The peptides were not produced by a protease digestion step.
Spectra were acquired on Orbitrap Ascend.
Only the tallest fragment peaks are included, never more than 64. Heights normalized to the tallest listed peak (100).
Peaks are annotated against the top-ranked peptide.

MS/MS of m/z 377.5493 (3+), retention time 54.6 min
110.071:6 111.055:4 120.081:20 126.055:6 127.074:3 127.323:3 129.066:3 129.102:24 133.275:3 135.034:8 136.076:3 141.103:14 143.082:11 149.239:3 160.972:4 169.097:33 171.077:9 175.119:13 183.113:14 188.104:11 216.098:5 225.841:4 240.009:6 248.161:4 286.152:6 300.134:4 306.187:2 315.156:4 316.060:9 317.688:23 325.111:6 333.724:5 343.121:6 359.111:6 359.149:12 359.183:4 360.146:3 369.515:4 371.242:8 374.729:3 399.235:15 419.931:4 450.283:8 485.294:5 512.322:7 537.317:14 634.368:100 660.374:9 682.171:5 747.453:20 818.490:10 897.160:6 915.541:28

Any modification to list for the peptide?
No modification to report.

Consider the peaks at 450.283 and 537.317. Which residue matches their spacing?
Subtraction gives 87.034, which matches the residue mass of serine (S) (87.032).

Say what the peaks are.
y1 +R 175.119
y3 +FK 450.283
y4 +S 537.317
y5 +P 634.368
y5++ 317.688
y6 +I 747.453
y7 +A 818.490
y8 +P 915.541
b2 +NT 216.098
a2 188.104
PA-CO internal 141.103
PA internal 169.097
imm. F 120.081

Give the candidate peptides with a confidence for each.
{"NTPAIPSFKR": 0.99}

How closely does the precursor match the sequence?
m/z (calc) = 377.5487; error = +1.5 ppm.

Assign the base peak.
The peak at m/z 634.368 is y5: the last 5 residues (PSFKR), charge 1+.

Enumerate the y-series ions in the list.
y1, y3, y4, y5, y6, y7 and y8.

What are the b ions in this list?
b2.